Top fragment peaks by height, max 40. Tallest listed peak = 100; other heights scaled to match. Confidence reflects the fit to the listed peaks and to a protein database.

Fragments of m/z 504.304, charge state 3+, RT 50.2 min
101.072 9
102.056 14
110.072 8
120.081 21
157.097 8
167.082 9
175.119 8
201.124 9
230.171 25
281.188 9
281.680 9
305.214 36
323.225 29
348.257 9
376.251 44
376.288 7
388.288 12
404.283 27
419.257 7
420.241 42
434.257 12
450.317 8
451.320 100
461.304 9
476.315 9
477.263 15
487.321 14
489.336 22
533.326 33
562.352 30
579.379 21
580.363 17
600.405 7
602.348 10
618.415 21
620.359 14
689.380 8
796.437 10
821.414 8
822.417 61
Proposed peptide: [TMTpro]-VTLPSEEK[TMTpro]
Confidence in the match: 99%
Lower-ranked matches: n/a
Calculated mass: 1509.8900 Da | Share of listed intensity explained: 38% | Backbone bonds with an ion: 5 of 7 | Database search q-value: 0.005 | Measured neutral mass: 1509.890 Da | Residues whose order the peaks leave open: T2-L3, S5-E6
Matched peaks: 451.320 = y1, 580.363 = y2, 796.437 = y4, 404.283 = b1, 618.415 = b3, 562.352 = y2-H2O, 281.680 = y2-H2O²⁺, 487.321 = b2-H2O, 600.405 = b3-H2O, 376.288 = a1, 102.056 = imm. E, 305.214 = tag ion

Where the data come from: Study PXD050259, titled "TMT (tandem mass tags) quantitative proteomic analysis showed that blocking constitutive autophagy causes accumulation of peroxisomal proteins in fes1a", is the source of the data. Species: Arabidopsis thaliana. Protein cleavage by trypsin. Precursors were fragmented using HCD; instrument: Q Exactive HF.